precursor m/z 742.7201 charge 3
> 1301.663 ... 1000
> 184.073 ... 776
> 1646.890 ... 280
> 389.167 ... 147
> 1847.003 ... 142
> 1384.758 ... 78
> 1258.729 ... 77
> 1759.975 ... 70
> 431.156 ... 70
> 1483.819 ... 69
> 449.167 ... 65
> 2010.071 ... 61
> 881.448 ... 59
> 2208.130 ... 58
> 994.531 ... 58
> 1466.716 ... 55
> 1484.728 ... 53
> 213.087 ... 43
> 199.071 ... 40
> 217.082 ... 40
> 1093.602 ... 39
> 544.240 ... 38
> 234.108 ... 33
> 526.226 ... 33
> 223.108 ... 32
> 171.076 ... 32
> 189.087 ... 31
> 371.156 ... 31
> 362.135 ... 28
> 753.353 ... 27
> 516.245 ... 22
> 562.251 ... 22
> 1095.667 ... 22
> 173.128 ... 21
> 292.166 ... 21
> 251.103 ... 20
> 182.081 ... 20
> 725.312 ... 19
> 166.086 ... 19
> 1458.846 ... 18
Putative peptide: ESYSIYVYKVLKQVHPDTG
Assignment confidence: confident, 99%
Molecular formula: C103H156N24O31 | Monoisotopic mass: 2225.1368 Da | Mass error: +0.7 ppm | Backbone bonds with an ion: 12 of 18 | Precursor neutral mass: 2225.138 Da | Stretches of unproven order: E1-S2, Y8-K9, Q13-V14, P16-G19
Assigned peaks:
a2 189.087
b2-H2O 199.071
b2 217.082
b3-H2O 362.135
y4-H2O 371.156
y4 389.167
b4-H2O 449.167
y5 526.226
b5-H2O 562.251
b6-H2O 725.312
y7 753.353
y8 881.448
y9 994.531
y10 1093.602
y12 1384.758
y13 1483.819
y14 1646.890
y15 1759.975
y16 1847.003
y17 2010.071

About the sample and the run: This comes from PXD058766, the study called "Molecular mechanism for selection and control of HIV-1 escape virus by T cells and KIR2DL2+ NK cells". The study's record names Homo sapiens and Human immunodeficiency virus 1. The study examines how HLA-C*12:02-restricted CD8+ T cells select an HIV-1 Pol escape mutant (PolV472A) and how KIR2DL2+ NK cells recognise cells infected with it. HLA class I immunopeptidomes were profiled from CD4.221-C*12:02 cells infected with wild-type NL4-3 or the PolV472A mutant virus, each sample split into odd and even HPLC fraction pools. The peptides were measured without protease digestion. Analysis was carried out on Q Exactive HF.